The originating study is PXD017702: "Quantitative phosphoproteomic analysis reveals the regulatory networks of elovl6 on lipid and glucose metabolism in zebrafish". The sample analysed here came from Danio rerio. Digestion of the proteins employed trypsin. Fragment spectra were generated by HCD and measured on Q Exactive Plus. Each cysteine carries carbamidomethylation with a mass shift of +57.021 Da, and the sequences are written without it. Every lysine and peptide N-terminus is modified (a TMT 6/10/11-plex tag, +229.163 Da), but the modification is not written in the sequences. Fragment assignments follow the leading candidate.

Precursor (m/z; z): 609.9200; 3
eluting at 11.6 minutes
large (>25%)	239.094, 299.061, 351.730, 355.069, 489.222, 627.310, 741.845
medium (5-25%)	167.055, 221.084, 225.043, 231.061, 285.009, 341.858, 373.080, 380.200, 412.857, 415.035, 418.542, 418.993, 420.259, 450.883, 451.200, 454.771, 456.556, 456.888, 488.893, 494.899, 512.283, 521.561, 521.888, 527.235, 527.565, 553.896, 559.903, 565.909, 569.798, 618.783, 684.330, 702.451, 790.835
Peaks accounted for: 702.451 (b2 +KD), 351.730 (b2²⁺), 420.259 (b3²⁺ +H), 618.783 (b6²⁺ +S(ph)DD), 790.835 (b9²⁺ +DND), 231.061 (y2-NH3), 454.771 (b4-H3PO4²⁺), 512.283 (b5-H3PO4²⁺), 569.798 (b6-H3PO4²⁺), 627.310 (b7-H3PO4²⁺), 684.330 (b8-H3PO4²⁺), 741.845 (b9-H3PO4²⁺)
Best hit: KDHS(ph)DDDNDND - confident, 99%
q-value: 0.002 | Protein: Nuclear ubiquitous casein and cyclin-dependent kinase substrate 1b (nucks1b, A6H8R5) | Protein positions: 51-61 | Species: Danio rerio | Cleavage: one end was not made by the enzyme